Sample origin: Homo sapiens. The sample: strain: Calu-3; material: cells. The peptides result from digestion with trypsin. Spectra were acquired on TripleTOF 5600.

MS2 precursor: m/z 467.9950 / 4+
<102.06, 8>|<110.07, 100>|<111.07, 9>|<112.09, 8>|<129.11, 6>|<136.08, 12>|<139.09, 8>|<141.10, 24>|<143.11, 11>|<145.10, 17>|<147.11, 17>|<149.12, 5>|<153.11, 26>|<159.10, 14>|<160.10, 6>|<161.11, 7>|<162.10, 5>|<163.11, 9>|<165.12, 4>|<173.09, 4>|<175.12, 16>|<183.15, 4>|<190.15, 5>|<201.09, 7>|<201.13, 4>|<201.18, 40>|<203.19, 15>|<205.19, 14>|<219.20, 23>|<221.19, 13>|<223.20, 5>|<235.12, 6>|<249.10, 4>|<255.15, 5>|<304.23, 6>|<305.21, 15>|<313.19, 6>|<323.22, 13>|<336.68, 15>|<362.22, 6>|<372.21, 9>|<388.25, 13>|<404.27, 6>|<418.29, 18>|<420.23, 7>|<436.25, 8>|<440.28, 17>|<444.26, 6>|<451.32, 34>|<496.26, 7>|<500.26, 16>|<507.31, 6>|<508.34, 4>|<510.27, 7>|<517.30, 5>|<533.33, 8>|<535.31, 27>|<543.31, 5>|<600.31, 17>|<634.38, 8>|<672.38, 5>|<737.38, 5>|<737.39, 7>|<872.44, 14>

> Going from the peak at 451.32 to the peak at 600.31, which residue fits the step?
Here the gap is 148.99, a match for cysteine (C) with methylthio (MMTS) blocking with its residue mass of 149.00.

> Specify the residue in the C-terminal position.
Lysine (K)

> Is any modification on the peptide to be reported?
Yes, this peptide carries an iTRAQ 8-plex tag on the N-terminus, methylthio (MMTS) blocking on C9 and an iTRAQ 8-plex tag on K10.

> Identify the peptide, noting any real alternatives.
[iTRAQ8plex]-TEHAEFLHC[Methylthio]K[iTRAQ8plex]
How sure: almost certain, 99%
Close rivals: none close

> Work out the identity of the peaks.
imm H (110.07), y1 (451.32), b2 (535.31), y2 (600.31), b3++ (336.68), cleaved tag (305.21), b5 (872.44), b4++ (372.21), a2 (507.31), b2-H2O (517.30), y3 (737.38)